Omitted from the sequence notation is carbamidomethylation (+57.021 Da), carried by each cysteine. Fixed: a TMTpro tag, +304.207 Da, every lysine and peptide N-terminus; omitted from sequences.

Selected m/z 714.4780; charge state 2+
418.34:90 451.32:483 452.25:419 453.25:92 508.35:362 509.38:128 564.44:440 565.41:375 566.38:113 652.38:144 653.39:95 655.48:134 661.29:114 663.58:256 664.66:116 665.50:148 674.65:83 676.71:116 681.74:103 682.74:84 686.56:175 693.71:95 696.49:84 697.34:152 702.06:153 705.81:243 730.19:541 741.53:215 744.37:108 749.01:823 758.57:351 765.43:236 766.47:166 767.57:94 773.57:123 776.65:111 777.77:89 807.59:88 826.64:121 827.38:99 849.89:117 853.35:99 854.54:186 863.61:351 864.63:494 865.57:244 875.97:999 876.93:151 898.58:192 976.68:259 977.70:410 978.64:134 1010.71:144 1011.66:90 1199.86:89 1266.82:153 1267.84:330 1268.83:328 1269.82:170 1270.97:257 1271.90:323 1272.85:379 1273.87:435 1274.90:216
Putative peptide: FISLVLK
Estimated probability: 45%
Lower-ranked matches: FLSIVLK (confidence 45%); FLVTVIK (confidence 10%)
Measured neutral mass: 1426.941 Da
Fragment ions for the leading candidate:
451.32	y1
564.44	y2
663.58	y3
776.65	y4
863.61	y5
976.68	y6
652.38	b3
765.43	b4
864.63	b5
977.70	b6
664.66	y3 M+1
865.57	b5 M+1
978.64	b6 M+1

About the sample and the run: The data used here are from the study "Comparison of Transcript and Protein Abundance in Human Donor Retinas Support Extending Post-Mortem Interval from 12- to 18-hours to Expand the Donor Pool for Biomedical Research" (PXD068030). The sample was obtained from Homo sapiens. Conditions of this sample: material: retina (macular punch inferior to fovea); mixed in multiplex: post-mortem interval 12 h and 18 h, 7 donors; fraction: high pH fraction 50% acetonitrile. The enzyme used for digestion was trypsin. MS/MS on Orbitrap Eclipse, fragmentation by CID. The fragment scans are low resolution (about ±0.5 m/z).